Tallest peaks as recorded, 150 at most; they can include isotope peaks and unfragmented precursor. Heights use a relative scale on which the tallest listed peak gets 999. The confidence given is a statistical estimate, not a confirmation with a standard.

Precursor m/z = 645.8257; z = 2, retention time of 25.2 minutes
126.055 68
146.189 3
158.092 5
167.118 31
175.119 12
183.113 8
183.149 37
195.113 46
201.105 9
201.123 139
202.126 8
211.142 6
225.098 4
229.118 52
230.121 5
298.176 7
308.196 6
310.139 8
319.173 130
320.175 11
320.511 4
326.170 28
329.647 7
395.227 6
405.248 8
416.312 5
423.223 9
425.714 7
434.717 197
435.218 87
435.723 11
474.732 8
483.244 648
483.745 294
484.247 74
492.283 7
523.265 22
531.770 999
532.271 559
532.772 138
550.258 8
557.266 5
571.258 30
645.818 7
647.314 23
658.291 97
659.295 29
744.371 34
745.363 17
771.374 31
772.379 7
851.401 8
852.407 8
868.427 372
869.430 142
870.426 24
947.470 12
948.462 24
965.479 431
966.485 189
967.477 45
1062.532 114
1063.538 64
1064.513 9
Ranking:
#1 DLPPPISHDGSR, confident
Modified residues: none
Calculated mass: 1289.6364 Da
Error: +0.3 ppm
Cleavages seen: 8 of 11
Protein: Synaptotagmin-17 (SYT17, Q9BSW7)
Position in protein: 210-221
Species: Homo sapiens
Residues whose order the peaks leave open: D1-L2, H8-D9, G10-S11
Fragment assignments: y(1)-17 (158.09) | int. PP-28 (167.12) | y(1) (175.12) | int. LP-28 (183.15) | int. PP (195.11) | a(2) (201.12) | a(2) iso1 (202.13) | int. LP (211.14) | int. SH (225.10) | b(2) (229.12) | b(2) iso1 (230.12) | a(3) (298.18) | int. LPP (308.20) | y(3) (319.17) | y(3) iso1 (320.18) | b(3) (326.17) | y(6)(2+) (329.65) | a(4) (395.23) | int. LPPP (405.25) | b(4) (423.22) | y(8)-18(2+) (425.71) | y(8)(2+) (434.72) | y(8)(2+) iso1 (435.22) | y(8)(2+) iso2 (435.72) | y(9)-17(2+) (474.73) | y(9)(2+) (483.24) | y(9)(2+) iso1 (483.75) | y(9)(2+) iso2 (484.25) | int. PPPIS (492.28) | y(10)(2+) (531.77) | y(10)(2+) iso1 (532.27) | y(10)(2+) iso2 (532.77) | int. PISHD (550.26) | y(5) (571.26) | int. PPISHD (647.31) | y(6) (658.29) | y(6) iso1 (659.30) | y(7) (771.37) | y(7) iso1 (772.38) | y(8)-17 (851.40) | y(8)-17 iso1 (852.41) | y(8) (868.43) | y(8) iso1 (869.43) | y(8) iso2 (870.43) | y(9)-18 (947.47) | y(9)-17 (948.46) | y(9) (965.48) | y(9) iso1 (966.49) | y(10) (1062.53) | y(10) iso1 (1063.54)

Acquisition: Source organism: Homo sapiens. The peptides come from proteins digested with trypsin. Fragmentation mode: HCD.